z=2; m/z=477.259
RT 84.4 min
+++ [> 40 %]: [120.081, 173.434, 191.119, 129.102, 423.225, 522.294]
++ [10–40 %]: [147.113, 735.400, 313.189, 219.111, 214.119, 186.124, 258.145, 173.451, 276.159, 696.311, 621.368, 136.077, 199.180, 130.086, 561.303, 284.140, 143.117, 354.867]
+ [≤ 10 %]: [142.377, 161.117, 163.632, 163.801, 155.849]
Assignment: AFNVVFEK (confident, 99%)
Formula: C46H68N10O12
Bonds covered: 6 of 7
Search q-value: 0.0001
Source protein: Dynein axonemal heavy chain 17 (Dnah17, Q69Z23)
Location: 3665-3672
Taxon: Mus musculus
Observed mass: 952.503 Da
Residues whose order the peaks leave open: A1-F2
Annotation:
147.113: y1+
276.159: y2+
423.225: y3+
522.294: y4+
621.368: y5+
735.400: y6+
219.111: b2+
129.102: y1-H2O+
130.086: y1-NH3+
258.145: y2-H2O+
191.119: a2+
186.124: internal NV-CO
214.119: internal NV
313.189: internal NVV
120.081: F immonium

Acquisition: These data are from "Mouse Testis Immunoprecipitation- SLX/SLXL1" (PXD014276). Taxon: Mus musculus. Immunoprecipitation of SLX/SLXL1 from mouse testis lysate followed by mass spectrometry. Testes from wild type, Slx knockout, Slxl1 knockout and double knockout males were compared to identify interacting proteins. Proteins were cut into peptides with trypsin. Fragmentation method: HCD.